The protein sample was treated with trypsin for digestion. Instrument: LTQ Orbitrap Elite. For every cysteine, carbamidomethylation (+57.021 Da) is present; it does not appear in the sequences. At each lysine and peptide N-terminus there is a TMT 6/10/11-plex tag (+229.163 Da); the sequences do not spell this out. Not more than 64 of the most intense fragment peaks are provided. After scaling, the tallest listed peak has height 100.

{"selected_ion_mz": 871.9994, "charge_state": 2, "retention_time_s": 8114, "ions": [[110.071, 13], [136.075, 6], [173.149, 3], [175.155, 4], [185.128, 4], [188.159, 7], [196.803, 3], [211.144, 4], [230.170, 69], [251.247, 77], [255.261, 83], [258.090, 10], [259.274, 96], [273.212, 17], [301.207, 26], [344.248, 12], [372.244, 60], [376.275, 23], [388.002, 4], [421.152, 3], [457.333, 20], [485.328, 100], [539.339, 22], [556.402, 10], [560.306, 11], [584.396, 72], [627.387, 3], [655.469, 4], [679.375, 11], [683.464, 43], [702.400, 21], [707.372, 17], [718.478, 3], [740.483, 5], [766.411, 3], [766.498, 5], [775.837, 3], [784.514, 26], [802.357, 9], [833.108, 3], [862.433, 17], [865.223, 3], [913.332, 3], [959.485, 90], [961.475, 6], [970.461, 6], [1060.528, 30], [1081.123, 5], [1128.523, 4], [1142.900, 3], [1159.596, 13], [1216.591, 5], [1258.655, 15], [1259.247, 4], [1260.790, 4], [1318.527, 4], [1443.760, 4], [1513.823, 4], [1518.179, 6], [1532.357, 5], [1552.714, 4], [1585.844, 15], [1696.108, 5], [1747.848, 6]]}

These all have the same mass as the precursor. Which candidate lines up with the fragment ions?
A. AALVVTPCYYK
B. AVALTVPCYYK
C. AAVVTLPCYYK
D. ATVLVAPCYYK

A = AALVVTPCYYK. Matching the b and y ions to the spectrum gives 13 for A, 9 for B, 8 for C and 7 for D.

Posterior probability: 99%
Peak annotations:
y1+: 376.275
y2+: 539.339
y3+: 702.400
y4+: 862.433
y5+: 959.485
y6+: 1060.528
y7+: 1159.596
b1+: 301.207
b2+: 372.244
b3+: 485.328
b4+: 584.396
b5+: 683.464
b6+: 784.514
b6-H2O+: 766.498
a1+: 273.212
a2+: 344.248
a3+: 457.333
a4+: 556.402
a5+: 655.469
internal AL: 185.128
internal PC: 258.090
internal PCY: 421.152
imm. Y: 136.075
intact tag: 230.170